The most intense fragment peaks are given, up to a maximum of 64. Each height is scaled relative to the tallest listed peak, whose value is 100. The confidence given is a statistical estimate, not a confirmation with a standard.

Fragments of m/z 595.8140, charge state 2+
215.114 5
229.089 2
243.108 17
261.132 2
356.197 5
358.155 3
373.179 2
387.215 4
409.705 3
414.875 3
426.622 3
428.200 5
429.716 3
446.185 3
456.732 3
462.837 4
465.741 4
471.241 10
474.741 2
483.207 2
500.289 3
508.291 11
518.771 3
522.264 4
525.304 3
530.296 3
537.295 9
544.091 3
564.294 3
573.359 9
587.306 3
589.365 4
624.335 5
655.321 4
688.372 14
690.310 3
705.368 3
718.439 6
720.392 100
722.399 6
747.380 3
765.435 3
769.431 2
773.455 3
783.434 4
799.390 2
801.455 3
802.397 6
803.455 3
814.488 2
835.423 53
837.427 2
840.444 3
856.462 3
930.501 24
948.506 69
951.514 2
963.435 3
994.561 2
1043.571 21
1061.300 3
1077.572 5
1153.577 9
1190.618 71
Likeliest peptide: IEIDPSKFLE
Reliability: secure, 99%
Other contenders: none in contention
Modifications: none
Elemental formula: C55H87N11O18
Calculated monoisotopic mass: 1189.6231 Da
Share of listed intensity explained: 50%
Bonds covered: 7 of 9
Annotated peaks:
| m/z | ion |
|---|---|
| 409.705 | y7-NH3^2 |
| 465.741 | b8^2 |
| 471.241 | b4 |
| 587.306 | precursor-NH3^2 |
| 655.321 | b6 |
| 720.392 | y6 |
| 783.434 | b7 |
| 835.423 | y7 |
| 930.501 | b8 |
| 948.506 | y8 |
| 1043.571 | b9 |

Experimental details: Taxonomy: Caenorhabditis elegans. Proteolysis was carried out with Glu-C.